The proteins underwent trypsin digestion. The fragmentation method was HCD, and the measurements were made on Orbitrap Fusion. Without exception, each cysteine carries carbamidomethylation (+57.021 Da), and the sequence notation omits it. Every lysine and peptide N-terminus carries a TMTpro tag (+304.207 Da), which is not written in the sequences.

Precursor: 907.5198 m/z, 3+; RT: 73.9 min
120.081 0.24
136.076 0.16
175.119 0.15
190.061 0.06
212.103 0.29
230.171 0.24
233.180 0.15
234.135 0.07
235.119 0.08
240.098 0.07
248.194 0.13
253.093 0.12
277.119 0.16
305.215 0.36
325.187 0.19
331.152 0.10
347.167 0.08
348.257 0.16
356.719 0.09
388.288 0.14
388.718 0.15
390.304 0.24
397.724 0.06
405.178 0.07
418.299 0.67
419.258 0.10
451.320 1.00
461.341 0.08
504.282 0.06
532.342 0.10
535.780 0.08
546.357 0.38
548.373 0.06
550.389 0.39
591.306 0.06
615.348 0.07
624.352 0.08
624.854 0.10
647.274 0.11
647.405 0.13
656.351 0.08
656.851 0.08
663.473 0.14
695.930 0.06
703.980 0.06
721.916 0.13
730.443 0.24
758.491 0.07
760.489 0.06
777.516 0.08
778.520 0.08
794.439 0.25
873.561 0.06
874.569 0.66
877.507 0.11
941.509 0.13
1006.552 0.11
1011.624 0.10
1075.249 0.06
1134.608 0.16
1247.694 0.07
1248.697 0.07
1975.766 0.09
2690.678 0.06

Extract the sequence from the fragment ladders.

In neutral form, the 3+ precursor at m/z 907.5198 has a mass of 2719.538 Da.

Beginning at water plus a proton (19.018), read the y ions from the C-terminus:
y1 451.320: +432.302 = K(+304.21)
y2 550.389: +99.069 = V
y3 663.473: +113.084 = L/I
y4 777.516: +114.043 = N
y5 874.569: +97.053 = P
y6 1011.624: +137.055 = H
Last y ion to MH+: 1708.92 = residues not identified by this step

b ions, from the N-terminus, starting at a proton (1.007):
b1 418.299: +417.292 = L/I with the terminal +304.21
b2 546.357: +128.058 = Q
b3 647.405: +101.048 = T
b4 794.439: +147.034 = M(+15.99)
b5 941.509: +147.070 = F

Joining the ladders at b 941.509 and y 1011.624: 768.42 = residues not identified by this step

So far the sequence reads LQTM(ox)F[768.42 Da]HPNLVK, with masses in place of the unread parts. Any L could be I.

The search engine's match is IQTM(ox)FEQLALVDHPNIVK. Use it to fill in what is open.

The gap of 768.42 is EQLALVD, calculated 768.402.
Total: 2719.523 Da calculated, 2719.538 Da from the precursor.

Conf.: 99%
Marked peaks: immonium F (120.081); internal PN (212.103); internal HP (235.119); internal DH (253.093); internal FE (277.119); intact tag (305.215); internal PNI (325.187); a1+ (390.304); internal FEQ (405.178); b1+ (418.299); y1+ (451.320); b2+ (546.357); y2+ (550.389); b3+ (647.405); y3+ (663.473); b4-CH4SO+ (730.443); y4-NH3+ (760.489); y4+ (777.516); b4+ (794.439); y5+ (874.569); b5-CH4SO+ (877.507); b5+ (941.509); b6-CH4SO+ (1006.552); y6+ (1011.624); b7-CH4SO+ (1134.608); b8-CH4SO+ (1247.694); b8-CH4SO+ isotope (1248.697)